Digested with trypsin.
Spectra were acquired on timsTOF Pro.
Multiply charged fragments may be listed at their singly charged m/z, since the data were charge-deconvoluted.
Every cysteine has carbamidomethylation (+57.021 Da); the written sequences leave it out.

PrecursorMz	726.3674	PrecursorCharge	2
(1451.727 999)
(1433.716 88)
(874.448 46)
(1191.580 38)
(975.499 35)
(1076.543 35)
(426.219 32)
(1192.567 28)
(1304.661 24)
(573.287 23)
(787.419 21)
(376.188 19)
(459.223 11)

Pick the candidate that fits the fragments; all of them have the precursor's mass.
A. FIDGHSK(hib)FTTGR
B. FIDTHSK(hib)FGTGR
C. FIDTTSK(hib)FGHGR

C, which is FIDTTSK(hib)FGHGR.

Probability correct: 0.90
Fragment assignments: 376.188 (b3); 426.219 (y4); 459.223 (b4-H2O); 573.287 (y5); 787.419 (y6); 874.448 (y7); 975.499 (y8); 1076.543 (y9); 1191.580 (y10); 1304.661 (y11); 1451.727 (p)